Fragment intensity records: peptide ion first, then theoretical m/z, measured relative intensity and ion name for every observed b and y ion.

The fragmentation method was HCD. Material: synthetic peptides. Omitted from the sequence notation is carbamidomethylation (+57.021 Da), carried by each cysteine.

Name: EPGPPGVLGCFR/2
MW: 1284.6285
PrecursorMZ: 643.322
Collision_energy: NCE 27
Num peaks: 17
175.119 60 y1
227.103 40 b2
322.187 90 y2
381.177 20 b4
453.237 120 y8^2+
482.218 80 y3
501.763 859 y9^2+
530.274 470 y10^2+
539.240 669 y4
578.800 160 y11^2+
634.320 130 b7
652.324 969 y5
751.392 250 y6
808.413 340 y7
905.466 999 y8
1002.519 90 y9
1059.540 260 y10

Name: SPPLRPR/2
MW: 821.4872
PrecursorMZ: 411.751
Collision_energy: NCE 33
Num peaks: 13
175.119 390 y1
185.092 310 b2
271.182 20 y4^2+
272.172 170 y2
282.145 40 b3
319.708 360 y5^2+
368.235 819 y6^2+
428.273 40 y3
541.357 100 y4
551.330 50 b5
638.410 999 y5
648.383 50 b6
735.462 40 y6

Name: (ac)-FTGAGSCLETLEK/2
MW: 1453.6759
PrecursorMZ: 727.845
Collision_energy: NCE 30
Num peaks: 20
147.113 310 y1
276.155 160 y2
291.134 140 b2
348.155 490 b3
389.239 160 y3
419.193 190 b4
476.214 70 b5
490.287 260 y4
518.753 60 y9^2+
554.271 90 y10^2+
582.782 80 y11^2+
619.330 210 y5
633.306 190 y12^2+
732.414 220 y6
892.444 260 y7
979.477 310 y8
1036.498 999 y9
1107.535 170 y10
1164.557 300 y11
1265.604 60 y12

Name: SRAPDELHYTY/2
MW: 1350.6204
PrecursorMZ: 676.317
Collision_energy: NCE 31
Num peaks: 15
182.081 30 y1
244.140 30 b2
283.129 70 y2
315.178 20 b3
328.654 20 b6^2+
446.192 20 y3
453.725 639 b8^2+
527.257 160 b5
535.257 170 b9^2+
583.251 40 y4
585.781 130 b10^2+
656.300 390 b6
769.384 999 b7
906.443 330 b8
1069.506 20 b9

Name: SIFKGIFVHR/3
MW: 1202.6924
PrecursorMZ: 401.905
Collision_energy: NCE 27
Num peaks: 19
156.593 70 y2^2+
175.119 490 y1
201.123 240 b2
206.127 70 y3^2+
279.661 120 y4^2+
312.178 480 y2
364.714 60 y6^2+
411.246 460 y3
428.761 370 y7^2+
502.295 739 y8^2+
515.298 30 b9^2+
533.308 100 b5
558.315 470 y4
558.837 60 y9^2+
646.392 160 b6
671.399 80 y5
728.420 999 y6
793.461 90 b7
856.515 60 y7

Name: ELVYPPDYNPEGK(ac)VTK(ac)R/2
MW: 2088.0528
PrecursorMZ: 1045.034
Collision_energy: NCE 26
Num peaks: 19
175.119 10 y1
243.134 120 b2
342.202 180 b3
446.272 20 y3
505.266 30 b4
545.341 20 y4
602.318 10 b5
744.378 30 y12^2+
772.468 20 y6
792.904 999 y13^2+
874.436 140 y14^2+
998.563 80 y8
1091.504 10 b9
1112.606 40 y9
1275.669 30 y10
1390.696 20 y11
1487.749 60 y12
1584.802 190 y13
1747.865 10 y14

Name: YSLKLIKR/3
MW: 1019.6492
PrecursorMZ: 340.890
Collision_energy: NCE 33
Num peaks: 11
175.119 390 y1
251.103 20 b2
265.195 20 y4^2+
303.214 230 y2
329.242 240 y5^2+
385.784 60 y6^2+
416.298 440 y3
429.300 130 y7^2+
529.382 999 y4
657.477 599 y5
770.561 20 y6

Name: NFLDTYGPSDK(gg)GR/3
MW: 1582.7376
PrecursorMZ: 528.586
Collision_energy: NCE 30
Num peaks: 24
175.119 70 y1
232.140 130 y2
237.643 10 y3^2+
262.119 270 b2
295.156 20 y4^2+
338.672 10 y5^2+
375.203 140 b3
387.199 719 y6^2+
415.709 450 y7^2+
474.278 240 y3
497.241 400 y8^2+
547.765 170 y9^2+
589.305 210 y4
591.277 60 b5
605.278 230 y10^2+
661.820 150 y11^2+
676.337 320 y5
735.355 20 y12^2+
773.390 699 y6
811.362 10 b7
830.411 999 y7
993.475 190 y8
1094.522 60 y9
1209.549 30 y10